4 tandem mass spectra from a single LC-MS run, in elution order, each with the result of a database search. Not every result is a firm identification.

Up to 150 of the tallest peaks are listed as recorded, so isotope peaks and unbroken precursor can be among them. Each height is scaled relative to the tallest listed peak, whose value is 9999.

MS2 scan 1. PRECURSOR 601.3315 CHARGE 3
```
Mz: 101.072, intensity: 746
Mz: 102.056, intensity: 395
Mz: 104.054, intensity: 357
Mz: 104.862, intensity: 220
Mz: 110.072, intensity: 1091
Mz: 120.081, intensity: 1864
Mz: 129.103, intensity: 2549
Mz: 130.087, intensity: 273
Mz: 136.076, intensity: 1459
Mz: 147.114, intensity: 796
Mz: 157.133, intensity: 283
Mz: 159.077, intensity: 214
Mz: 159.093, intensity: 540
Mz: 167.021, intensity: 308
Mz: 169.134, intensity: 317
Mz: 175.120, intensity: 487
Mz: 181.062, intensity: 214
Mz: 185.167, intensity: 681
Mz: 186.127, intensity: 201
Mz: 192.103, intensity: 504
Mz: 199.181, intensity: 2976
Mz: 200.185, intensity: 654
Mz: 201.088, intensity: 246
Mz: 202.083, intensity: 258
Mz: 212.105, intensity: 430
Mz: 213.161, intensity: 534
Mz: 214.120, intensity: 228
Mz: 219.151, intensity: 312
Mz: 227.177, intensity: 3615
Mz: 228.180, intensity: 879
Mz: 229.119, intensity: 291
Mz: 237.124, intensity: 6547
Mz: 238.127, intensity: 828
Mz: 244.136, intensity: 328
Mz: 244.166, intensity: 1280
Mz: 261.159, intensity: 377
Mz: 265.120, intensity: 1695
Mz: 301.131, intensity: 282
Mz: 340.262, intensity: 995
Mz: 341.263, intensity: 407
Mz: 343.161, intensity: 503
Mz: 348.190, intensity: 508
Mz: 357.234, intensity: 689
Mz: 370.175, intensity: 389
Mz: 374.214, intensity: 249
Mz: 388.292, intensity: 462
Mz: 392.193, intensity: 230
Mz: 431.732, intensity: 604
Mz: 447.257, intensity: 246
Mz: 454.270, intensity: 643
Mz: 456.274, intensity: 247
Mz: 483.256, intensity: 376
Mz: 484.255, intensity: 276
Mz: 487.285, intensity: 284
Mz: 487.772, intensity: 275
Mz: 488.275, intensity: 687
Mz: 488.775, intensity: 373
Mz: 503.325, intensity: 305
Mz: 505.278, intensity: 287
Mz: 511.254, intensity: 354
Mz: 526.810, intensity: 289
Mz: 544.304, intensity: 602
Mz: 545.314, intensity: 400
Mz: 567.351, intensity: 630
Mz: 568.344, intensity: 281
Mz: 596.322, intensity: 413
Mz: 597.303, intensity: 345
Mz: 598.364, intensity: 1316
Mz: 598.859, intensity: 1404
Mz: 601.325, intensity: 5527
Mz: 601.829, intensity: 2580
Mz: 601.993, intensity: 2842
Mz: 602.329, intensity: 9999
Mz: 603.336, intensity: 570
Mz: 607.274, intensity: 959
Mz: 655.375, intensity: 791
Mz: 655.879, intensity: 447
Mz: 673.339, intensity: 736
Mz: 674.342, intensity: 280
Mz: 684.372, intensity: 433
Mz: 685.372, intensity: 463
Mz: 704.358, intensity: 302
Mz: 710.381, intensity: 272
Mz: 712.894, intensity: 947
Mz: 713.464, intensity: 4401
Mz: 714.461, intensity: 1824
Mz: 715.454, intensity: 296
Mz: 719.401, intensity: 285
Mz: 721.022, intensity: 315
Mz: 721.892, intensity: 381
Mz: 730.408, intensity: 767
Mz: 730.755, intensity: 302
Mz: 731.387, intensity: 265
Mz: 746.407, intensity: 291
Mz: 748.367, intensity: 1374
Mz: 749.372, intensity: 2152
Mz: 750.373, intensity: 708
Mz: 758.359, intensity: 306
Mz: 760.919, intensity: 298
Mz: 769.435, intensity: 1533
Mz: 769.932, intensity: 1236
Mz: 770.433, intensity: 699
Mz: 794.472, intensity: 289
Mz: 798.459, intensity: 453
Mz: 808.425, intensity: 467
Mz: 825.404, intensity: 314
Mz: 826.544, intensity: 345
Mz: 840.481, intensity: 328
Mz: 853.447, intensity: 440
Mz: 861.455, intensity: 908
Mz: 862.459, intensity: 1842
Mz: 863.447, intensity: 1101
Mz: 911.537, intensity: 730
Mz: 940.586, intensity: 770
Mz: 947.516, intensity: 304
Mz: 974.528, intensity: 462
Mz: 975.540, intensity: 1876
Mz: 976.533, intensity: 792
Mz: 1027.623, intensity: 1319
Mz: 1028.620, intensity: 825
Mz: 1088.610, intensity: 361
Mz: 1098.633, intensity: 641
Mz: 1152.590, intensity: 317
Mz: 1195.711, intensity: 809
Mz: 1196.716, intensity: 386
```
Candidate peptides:
1) TYLDNPASNIPLDKIK (0.99)
Peak annotations: 129.103 -> y1-H2O; 130.087 -> y1-NH3; 136.076 -> imm. Y; 147.114 -> y1; 237.124 -> a2; 238.127 -> a2 M+1; 265.120 -> b2; 343.161 -> int. LDN; 357.234 -> y6^2; 370.175 -> int. NPAS; 388.292 -> y3; 454.270 -> int. PLDK; 483.256 -> int. PASNI; 503.325 -> y4; 567.351 -> int. PLDKI; 598.364 -> y11^2; 607.274 -> b5; 655.375 -> y12^2; 655.879 -> y12^2 M+1; 712.894 -> y13^2; 713.464 -> y6; 714.461 -> y6 M+1; 760.919 -> y14-NH3^2; 769.435 -> y14^2; 769.932 -> y14^2 M+1; 770.433 -> y14^2 M+2; 826.544 -> y7; 940.586 -> y8; 1027.623 -> y9; 1028.620 -> y9 M+1; 1195.711 -> y11; 1196.716 -> y11 M+1

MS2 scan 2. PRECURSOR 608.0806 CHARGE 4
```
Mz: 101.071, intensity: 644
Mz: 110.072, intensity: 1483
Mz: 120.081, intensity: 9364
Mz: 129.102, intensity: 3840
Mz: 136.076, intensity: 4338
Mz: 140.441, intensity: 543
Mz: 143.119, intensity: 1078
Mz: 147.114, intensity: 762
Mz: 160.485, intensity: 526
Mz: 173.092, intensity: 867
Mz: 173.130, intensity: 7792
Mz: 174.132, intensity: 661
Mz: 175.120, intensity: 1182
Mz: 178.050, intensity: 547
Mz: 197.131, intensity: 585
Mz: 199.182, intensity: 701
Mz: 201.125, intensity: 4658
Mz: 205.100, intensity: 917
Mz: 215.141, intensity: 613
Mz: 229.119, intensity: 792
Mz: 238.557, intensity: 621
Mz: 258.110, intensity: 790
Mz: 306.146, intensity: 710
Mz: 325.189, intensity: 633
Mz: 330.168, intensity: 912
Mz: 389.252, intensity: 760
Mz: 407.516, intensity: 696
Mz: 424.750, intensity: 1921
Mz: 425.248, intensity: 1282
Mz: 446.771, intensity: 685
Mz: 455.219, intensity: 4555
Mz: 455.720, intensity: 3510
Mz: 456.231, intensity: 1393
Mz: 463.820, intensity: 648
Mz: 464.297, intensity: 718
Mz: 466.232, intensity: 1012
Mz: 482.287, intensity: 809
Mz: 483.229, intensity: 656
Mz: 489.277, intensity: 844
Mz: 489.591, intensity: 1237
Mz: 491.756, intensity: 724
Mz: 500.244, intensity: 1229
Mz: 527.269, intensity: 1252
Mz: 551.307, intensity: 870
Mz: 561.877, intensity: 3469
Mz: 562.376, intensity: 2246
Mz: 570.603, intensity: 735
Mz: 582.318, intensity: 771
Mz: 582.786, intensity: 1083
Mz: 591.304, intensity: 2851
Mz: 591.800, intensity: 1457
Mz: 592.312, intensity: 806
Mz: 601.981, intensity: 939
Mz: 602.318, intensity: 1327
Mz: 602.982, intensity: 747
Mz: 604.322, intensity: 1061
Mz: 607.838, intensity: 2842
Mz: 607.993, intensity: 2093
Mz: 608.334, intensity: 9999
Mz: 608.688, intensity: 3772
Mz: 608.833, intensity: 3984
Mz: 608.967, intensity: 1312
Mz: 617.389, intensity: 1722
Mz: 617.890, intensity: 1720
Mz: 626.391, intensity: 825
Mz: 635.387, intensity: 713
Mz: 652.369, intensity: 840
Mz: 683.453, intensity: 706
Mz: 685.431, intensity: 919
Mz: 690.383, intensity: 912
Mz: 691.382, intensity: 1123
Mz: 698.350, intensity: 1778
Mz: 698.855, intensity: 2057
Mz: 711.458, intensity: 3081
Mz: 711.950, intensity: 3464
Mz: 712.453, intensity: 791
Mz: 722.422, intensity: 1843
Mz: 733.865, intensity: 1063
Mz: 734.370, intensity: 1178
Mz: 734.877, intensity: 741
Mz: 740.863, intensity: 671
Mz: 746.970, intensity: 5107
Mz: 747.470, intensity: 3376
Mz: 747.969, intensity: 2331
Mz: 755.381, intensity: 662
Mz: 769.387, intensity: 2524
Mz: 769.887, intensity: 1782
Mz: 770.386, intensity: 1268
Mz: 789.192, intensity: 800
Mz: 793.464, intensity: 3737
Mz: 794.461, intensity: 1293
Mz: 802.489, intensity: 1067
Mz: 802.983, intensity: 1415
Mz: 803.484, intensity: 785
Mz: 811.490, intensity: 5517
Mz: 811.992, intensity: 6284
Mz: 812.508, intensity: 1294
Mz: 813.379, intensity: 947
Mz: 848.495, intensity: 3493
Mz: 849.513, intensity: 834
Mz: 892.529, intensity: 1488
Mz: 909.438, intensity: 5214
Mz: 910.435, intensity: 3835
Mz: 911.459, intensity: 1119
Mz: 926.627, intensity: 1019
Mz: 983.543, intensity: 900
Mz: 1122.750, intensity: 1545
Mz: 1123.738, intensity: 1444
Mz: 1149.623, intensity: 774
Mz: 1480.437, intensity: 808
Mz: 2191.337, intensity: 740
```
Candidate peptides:
1) KAEGNPKDAAAQVDAAVASFVNKK (0.99)
Peak annotations: 101.071 -> imm. Q; 120.081 -> imm. F; 129.102 -> y1-H2O; 147.114 -> y1; 258.110 -> int. AEG; 306.146 -> int. ASF; 389.252 -> y3; 446.771 -> y8^2; 456.231 -> b9^2; 482.287 -> y9^2; 483.229 -> b5-NH3; 491.756 -> b10^2; 500.244 -> b5; 527.269 -> b11^2; 582.786 -> b12-NH3^2; 591.304 -> b12^2; 591.800 -> b12^2 M+1; 635.387 -> y5; 698.350 -> b14^2; 698.855 -> b14^2 M+1; 722.422 -> y6; 733.865 -> b15^2; 734.370 -> b15^2 M+1; 734.877 -> b15^2 M+2; 769.387 -> b16^2; 769.887 -> b16^2 M+1; 770.386 -> b16^2 M+2; 793.464 -> y7; 794.461 -> y7 M+1; 892.529 -> y8; 911.459 -> b9; 1149.623 -> y11

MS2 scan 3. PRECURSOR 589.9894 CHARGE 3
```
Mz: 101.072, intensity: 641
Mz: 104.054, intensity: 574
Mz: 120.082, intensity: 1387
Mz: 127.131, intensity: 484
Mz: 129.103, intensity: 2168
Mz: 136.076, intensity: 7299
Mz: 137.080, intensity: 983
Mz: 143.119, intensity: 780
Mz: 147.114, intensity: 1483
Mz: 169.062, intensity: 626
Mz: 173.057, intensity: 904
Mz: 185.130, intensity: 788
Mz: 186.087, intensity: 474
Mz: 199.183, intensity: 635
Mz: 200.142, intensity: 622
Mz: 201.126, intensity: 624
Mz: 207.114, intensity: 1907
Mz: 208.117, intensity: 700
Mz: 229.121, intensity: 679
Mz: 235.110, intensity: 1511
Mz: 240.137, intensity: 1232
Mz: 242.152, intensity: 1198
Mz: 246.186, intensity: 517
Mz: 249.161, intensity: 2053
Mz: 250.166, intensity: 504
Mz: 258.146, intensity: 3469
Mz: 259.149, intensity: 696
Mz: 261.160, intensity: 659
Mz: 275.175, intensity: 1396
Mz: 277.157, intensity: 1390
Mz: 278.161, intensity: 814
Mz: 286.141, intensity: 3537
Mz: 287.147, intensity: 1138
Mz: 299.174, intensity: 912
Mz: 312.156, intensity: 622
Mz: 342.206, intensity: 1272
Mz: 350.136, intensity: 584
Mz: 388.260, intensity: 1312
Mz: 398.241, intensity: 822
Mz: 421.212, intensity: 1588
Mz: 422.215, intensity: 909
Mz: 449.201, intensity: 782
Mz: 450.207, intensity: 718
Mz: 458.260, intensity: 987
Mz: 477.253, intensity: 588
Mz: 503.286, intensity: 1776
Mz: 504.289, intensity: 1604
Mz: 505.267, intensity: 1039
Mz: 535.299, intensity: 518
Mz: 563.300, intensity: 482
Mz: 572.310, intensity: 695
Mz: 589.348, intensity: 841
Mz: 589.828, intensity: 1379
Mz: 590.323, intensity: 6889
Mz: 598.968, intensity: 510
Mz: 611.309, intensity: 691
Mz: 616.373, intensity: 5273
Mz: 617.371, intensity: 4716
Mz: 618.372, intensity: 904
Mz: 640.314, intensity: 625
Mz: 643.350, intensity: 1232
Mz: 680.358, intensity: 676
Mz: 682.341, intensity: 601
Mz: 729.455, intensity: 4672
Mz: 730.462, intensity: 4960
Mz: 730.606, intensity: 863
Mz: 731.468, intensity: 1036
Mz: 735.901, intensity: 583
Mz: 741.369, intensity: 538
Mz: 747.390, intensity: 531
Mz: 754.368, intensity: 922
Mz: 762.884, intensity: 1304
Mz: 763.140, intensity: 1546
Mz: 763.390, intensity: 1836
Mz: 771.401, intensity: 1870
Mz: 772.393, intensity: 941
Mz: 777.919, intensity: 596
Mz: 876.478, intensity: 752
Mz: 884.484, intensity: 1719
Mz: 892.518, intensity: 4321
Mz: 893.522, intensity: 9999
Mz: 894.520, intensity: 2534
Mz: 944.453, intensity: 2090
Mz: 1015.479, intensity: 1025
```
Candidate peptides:
1) ALNVMQNILQANPDVK (0.90)
Peak annotations: 101.072 -> imm. Q; 104.054 -> imm. M; 129.103 -> y1-H2O; 147.114 -> y1; 185.130 -> b2; 246.186 -> y2; 299.174 -> b3; 398.241 -> b4; 458.260 -> y4; 572.310 -> y5; 640.314 -> b6-NH3; 643.350 -> y6; 754.368 -> b7-NH3; 771.401 -> y7; 884.484 -> y8

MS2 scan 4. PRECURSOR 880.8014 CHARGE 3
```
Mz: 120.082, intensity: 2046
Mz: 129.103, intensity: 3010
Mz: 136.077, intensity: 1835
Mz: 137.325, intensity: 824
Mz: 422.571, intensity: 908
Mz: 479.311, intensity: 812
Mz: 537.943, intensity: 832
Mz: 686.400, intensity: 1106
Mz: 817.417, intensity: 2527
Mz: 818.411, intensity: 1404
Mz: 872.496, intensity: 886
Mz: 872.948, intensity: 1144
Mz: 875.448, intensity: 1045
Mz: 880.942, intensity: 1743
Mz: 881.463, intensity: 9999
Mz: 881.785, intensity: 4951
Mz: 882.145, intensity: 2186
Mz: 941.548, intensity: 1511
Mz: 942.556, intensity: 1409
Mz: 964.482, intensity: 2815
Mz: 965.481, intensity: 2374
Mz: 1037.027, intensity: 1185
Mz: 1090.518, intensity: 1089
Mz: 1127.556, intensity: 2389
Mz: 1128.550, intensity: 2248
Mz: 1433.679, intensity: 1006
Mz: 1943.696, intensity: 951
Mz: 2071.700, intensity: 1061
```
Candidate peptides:
1) MKIVDVLAAPGLTGFYFDDQQAIK (0.60)
Peak annotations: 120.082 -> imm. F; 129.103 -> y1-H2O; 136.077 -> imm. Y; 686.400 -> b6; 817.417 -> y7; 941.548 -> b9; 942.556 -> b9 M+1; 964.482 -> y8; 965.481 -> y8 M+1; 1127.556 -> y9; 1128.550 -> y9 M+1

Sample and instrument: The sample was taken from Acididesulfobacillus acetoxydans. The proteins had been digested by trypsin. Data were collected with HCD fragmentation on Orbitrap Exploris 480.